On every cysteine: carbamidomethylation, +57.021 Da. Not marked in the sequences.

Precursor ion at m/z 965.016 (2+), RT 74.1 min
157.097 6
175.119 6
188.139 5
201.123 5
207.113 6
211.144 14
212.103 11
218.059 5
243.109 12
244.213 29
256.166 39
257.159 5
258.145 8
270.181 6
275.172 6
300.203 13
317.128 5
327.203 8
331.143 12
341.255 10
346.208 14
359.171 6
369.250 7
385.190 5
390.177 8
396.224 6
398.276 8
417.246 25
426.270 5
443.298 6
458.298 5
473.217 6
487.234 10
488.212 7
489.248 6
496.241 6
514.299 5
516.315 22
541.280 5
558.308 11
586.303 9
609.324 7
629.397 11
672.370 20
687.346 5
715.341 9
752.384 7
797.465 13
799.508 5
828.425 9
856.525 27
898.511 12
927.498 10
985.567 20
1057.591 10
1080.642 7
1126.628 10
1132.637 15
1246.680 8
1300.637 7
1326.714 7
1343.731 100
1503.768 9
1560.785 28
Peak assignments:
275.172: y2
346.208: y3
417.246: y4
516.315: y5
629.397: y6
799.508: y8
856.525: y9
985.567: y10
1132.637: y11
1246.680: y12
1343.731: y13
672.370: y13++
1503.768: y14
752.384: y14++
1560.785: y15
157.097: b2
256.166: b3
369.250: b4
426.270: b5
586.303: b6
1300.637: b13
257.159: y2-H2O
258.145: y2-NH3
558.308: y11-NH3++
1326.714: y13-NH3
828.425: y16-H2O++
341.255: a4
398.276: a5
212.103: PN internal
218.059: GC internal
270.181: GVL internal
327.203: GVLG internal
331.143: LGC internal
359.171: PNF internal
488.212: PNFE internal
Peptide call: VGVLGCPNFEGGLIVAAQK (99%)
Explained intensity: 67% | Bond coverage: 15 of 18 | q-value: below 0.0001

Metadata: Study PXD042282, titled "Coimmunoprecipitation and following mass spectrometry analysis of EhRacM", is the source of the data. This one is from Entamoeba histolytica HM-1:IMSS. The sample: strain: HM-1:IMSS; material: trophozoites; genotype: empty vector (pEhEx-HA mock); treatment: DSP crosslinking; medium: BIS medium; extract: anti-HA co-immunoprecipitation eluate. Protease: trypsin. The mass spectrometer used for acquisition was Orbitrap Fusion Lumos.